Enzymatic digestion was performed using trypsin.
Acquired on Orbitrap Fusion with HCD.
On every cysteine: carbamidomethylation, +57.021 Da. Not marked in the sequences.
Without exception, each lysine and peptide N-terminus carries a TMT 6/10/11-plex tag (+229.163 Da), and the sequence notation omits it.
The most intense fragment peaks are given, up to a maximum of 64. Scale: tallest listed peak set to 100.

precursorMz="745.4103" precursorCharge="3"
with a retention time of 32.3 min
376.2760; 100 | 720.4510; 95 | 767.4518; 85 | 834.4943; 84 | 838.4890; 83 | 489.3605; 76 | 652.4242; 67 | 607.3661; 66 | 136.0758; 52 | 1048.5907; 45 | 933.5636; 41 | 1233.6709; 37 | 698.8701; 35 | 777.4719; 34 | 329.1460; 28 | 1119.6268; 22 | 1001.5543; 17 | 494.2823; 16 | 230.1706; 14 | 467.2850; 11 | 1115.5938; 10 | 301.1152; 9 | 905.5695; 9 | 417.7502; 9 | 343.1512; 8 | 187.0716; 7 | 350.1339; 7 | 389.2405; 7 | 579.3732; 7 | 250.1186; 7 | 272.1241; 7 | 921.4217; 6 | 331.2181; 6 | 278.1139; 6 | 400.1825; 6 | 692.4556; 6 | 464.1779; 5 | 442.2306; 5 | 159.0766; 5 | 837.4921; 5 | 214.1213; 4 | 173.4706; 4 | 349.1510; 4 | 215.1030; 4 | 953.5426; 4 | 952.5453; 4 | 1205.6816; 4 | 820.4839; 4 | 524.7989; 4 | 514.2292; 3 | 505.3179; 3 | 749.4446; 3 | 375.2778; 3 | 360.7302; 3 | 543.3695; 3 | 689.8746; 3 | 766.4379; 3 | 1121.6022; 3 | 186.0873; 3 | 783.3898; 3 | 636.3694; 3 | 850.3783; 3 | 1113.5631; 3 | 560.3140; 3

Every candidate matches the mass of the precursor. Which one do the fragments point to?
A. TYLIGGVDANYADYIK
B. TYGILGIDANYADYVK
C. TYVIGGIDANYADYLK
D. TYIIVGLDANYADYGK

A

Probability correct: 99%
Peak annotations: 376.2760 y1, 489.3605 y2, 652.4242 y3, 767.4518 y4, 838.4890 y5, 1001.5543 y6, 1115.5938 y7, 331.2181 b1, 494.2823 b2, 607.3661 b3, 720.4510 b4, 777.4719 b5, 834.4943 b6, 933.5636 b7, 1048.5907 b8, 1119.6268 b9, 1233.6709 b10, 749.4446 y4-H2O, 820.4839 y5-H2O, 579.3732 a3, 692.4556 a4, 905.5695 a7, 1205.6816 a10, 159.0766 internal-DA-CO, 186.0873 internal-AN, 187.0716 internal-DA, 214.1213 internal-GGV, 215.1030 internal-VD, 250.1186 internal-NY-CO, 272.1241 internal-GVD, 278.1139 internal-NY, 301.1152 internal-DAN, 329.1460 internal-GGVD, 349.1510 internal-ANY, 350.1339 internal-YAD, 400.1825 internal-VDAN, 464.1779 internal-DANY, 136.0758 imm Y, 230.1706 cleaved tag